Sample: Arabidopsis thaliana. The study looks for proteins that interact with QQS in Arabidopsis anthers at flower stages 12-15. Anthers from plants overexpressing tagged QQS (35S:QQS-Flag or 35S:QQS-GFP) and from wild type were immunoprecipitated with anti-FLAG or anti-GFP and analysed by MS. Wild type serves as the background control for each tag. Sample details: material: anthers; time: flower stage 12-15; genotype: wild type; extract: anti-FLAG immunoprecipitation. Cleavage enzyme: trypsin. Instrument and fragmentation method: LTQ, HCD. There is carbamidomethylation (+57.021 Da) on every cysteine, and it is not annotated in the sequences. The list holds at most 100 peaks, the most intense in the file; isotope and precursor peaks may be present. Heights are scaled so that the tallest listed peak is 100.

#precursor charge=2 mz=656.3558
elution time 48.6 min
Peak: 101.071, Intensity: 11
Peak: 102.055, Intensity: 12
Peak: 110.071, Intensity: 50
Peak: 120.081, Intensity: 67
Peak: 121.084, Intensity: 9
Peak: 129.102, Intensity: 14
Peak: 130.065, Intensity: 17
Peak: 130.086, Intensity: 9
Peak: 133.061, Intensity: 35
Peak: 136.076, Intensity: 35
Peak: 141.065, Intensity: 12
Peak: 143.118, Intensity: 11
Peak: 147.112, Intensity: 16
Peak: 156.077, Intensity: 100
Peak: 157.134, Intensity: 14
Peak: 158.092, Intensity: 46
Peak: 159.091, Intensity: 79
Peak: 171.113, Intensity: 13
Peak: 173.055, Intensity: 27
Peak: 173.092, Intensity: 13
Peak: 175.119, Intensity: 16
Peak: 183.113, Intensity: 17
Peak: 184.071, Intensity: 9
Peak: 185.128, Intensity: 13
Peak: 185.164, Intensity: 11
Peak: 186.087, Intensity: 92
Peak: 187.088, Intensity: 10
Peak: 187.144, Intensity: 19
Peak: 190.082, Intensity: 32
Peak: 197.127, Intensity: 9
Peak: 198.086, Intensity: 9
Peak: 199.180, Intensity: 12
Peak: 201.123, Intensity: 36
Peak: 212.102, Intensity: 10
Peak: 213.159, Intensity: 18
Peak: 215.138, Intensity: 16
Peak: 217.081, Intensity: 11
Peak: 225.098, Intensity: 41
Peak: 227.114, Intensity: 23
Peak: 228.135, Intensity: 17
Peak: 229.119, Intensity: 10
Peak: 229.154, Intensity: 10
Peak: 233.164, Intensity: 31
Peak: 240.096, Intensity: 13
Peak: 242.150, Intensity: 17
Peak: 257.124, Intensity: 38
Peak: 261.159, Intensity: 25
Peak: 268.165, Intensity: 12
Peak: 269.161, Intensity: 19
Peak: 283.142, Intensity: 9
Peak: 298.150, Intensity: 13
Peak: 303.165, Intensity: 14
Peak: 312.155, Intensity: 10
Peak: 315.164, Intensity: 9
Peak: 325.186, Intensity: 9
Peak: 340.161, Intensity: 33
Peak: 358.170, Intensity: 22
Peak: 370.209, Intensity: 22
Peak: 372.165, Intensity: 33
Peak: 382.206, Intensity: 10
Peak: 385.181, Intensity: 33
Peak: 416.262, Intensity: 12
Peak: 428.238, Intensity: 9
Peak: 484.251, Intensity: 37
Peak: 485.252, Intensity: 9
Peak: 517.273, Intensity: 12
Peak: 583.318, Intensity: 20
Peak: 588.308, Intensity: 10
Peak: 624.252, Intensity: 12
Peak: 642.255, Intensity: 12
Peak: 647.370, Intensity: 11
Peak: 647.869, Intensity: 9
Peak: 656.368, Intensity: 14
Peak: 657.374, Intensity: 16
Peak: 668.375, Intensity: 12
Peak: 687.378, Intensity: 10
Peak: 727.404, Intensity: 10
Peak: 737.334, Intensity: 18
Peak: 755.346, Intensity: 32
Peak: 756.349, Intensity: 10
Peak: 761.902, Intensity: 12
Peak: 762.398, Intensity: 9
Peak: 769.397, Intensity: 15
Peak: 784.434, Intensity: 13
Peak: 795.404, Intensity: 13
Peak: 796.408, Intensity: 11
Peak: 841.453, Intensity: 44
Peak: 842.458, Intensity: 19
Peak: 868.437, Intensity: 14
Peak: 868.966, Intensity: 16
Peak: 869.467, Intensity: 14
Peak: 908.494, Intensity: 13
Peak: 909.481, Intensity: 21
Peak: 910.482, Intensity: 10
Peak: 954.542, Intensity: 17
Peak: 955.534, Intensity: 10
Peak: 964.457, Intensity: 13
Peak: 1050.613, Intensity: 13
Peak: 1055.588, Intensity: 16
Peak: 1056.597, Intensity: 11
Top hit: NAATLGGPLFTLH
Conf.: near certain, 99%
Other contenders: n/a
Modifications: none | Chemical formula: C60H94N16O17 | Bond coverage: 10 of 12 | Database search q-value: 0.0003 | Neutral mass: 1310.697 Da | Specificity: one end was not made by the enzyme | Order taken from the database: N1-A2, P8-L9
Matched peaks: {"110.071": "H immonium", "120.081": "F immonium", "121.084": "F immonium isotope", "156.077": "y1", "158.092": "a2", "186.087": "b2", "187.088": "b2 isotope", "212.102": "GGP internal", "228.135": "LGG internal", "240.096": "b3-NH3", "257.124": "b3", "268.165": "GPL internal", "269.161": "y2", "325.186": "LGGP internal", "340.161": "b4-H2O", "358.170": "b4", "370.209": "y3", "517.273": "y4", "727.404": "y6", "784.434": "y7", "841.453": "y8", "842.458": "y8 isotope", "954.542": "y9", "1055.588": "y10", "1056.597": "y10 isotope"}